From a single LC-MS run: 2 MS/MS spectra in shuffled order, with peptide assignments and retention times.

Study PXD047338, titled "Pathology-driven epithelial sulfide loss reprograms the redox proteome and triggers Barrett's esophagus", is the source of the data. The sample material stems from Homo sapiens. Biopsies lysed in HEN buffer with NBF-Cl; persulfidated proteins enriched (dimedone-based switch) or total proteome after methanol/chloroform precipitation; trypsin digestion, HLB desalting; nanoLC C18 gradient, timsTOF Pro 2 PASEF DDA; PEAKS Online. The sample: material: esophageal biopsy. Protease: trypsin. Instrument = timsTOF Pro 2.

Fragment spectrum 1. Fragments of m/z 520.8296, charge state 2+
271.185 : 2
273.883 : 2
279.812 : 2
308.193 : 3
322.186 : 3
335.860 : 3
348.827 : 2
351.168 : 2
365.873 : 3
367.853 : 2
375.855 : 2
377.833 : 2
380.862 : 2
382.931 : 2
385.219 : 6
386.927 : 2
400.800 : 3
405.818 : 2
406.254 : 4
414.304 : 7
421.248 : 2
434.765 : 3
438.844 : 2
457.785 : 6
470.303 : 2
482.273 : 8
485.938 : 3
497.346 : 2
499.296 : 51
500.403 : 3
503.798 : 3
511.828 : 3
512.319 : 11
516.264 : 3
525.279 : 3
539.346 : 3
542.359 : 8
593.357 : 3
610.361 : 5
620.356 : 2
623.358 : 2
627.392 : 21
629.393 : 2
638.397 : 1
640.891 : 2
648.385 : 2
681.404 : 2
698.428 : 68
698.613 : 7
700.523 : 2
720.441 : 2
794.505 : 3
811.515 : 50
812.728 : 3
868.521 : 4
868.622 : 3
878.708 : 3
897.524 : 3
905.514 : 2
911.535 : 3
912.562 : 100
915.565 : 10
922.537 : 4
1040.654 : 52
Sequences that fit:
1. KTLAKPNIR, 99%
Assignments:
271.185 : 2 unassigned
273.883 : 2 unassigned
279.812 : 2 unassigned
308.193 : 3 unassigned
322.186 : 3 unassigned
335.860 : 3 unassigned
348.827 : 2 unassigned
351.168 : 2 unassigned
365.873 : 3 unassigned
367.853 : 2 unassigned
375.855 : 2 unassigned
377.833 : 2 unassigned
380.862 : 2 unassigned
382.931 : 2 unassigned
385.219 : 6 y_3-NH3
386.927 : 2 unassigned
400.800 : 3 unassigned
405.818 : 2 unassigned
406.254 : 4 y_7++
414.304 : 7 unassigned
421.248 : 2 unassigned
434.765 : 3 unassigned
438.844 : 2 unassigned
457.785 : 6 unassigned
470.303 : 2 unassigned
482.273 : 8 y_4-NH3
485.938 : 3 unassigned
497.346 : 2 unassigned
499.296 : 51 y_4
500.403 : 3 unassigned
503.798 : 3 unassigned
511.828 : 3 prec-H2O++
512.319 : 11 prec-NH3++
516.264 : 3 unassigned
525.279 : 3 unassigned
539.346 : 3 unassigned
542.359 : 8 b_5
593.357 : 3 unassigned
610.361 : 5 y_5-NH3
620.356 : 2 unassigned
623.358 : 2 unassigned
627.392 : 21 y_5
629.393 : 2 unassigned
638.397 : 1 unassigned
640.891 : 2 unassigned
648.385 : 2 unassigned
681.404 : 2 y_6-NH3
698.428 : 68 y_6
698.613 : 7 unassigned
700.523 : 2 unassigned
720.441 : 2 unassigned
794.505 : 3 unassigned
811.515 : 50 y_7
812.728 : 3 unassigned
868.521 : 4 unassigned
868.622 : 3 unassigned
878.708 : 3 unassigned
897.524 : 3 unassigned
905.514 : 2 unassigned
911.535 : 3 unassigned
912.562 : 100 y_8
915.565 : 10 unassigned
922.537 : 4 unassigned
1040.654 : 52 prec
Retention time: 13.8 min

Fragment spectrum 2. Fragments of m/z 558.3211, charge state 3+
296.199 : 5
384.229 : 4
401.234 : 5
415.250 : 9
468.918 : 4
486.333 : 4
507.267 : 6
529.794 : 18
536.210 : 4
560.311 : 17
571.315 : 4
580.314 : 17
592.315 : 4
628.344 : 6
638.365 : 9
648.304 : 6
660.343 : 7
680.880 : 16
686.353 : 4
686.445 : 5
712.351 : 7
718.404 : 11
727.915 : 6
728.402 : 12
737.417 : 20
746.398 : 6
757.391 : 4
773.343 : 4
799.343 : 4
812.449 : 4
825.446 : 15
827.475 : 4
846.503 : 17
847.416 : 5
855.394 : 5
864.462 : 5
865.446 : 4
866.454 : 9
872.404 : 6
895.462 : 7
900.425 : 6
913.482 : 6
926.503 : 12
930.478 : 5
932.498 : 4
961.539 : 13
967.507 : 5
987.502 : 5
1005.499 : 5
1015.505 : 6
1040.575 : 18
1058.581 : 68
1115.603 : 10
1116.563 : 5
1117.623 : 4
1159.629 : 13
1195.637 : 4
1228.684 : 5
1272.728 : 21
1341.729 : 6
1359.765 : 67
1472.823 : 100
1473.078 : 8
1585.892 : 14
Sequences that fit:
1. SLLSLTPDKKENLSK, 99%
Assignments:
296.199 : 5 b_3-H2O
384.229 : 4 unassigned
401.234 : 5 b_4
415.250 : 9 y_7-NH3++
468.918 : 4 unassigned
486.333 : 4 unassigned
507.267 : 6 unassigned
529.794 : 18 y_9++
536.210 : 4 unassigned
560.311 : 17 unassigned
571.315 : 4 y_10-H2O++
580.314 : 17 y_10++
592.315 : 4 unassigned
628.344 : 6 y_11-NH3++
638.365 : 9 unassigned
648.304 : 6 unassigned
660.343 : 7 unassigned
680.880 : 16 unassigned
686.353 : 4 unassigned
686.445 : 5 unassigned
712.351 : 7 unassigned
718.404 : 11 y_6
727.915 : 6 y_13-H2O++
728.402 : 12 y_13-NH3++
737.417 : 20 unassigned
746.398 : 6 unassigned
757.391 : 4 unassigned
773.343 : 4 unassigned
799.343 : 4 unassigned
812.449 : 4 unassigned
825.446 : 15 unassigned
827.475 : 4 unassigned
846.503 : 17 y_7
847.416 : 5 unassigned
855.394 : 5 unassigned
864.462 : 5 unassigned
865.446 : 4 unassigned
866.454 : 9 unassigned
872.404 : 6 unassigned
895.462 : 7 unassigned
900.425 : 6 unassigned
913.482 : 6 unassigned
926.503 : 12 unassigned
930.478 : 5 unassigned
932.498 : 4 unassigned
961.539 : 13 y_8
967.507 : 5 unassigned
987.502 : 5 unassigned
1005.499 : 5 unassigned
1015.505 : 6 unassigned
1040.575 : 18 y_9-H2O
1058.581 : 68 y_9
1115.603 : 10 unassigned
1116.563 : 5 unassigned
1117.623 : 4 unassigned
1159.629 : 13 y_10
1195.637 : 4 b_11-NH3
1228.684 : 5 unassigned
1272.728 : 21 y_11
1341.729 : 6 y_12-H2O
1359.765 : 67 y_12
1472.823 : 100 y_13
1473.078 : 8 unassigned
1585.892 : 14 y_14
Retention time: 51.4 min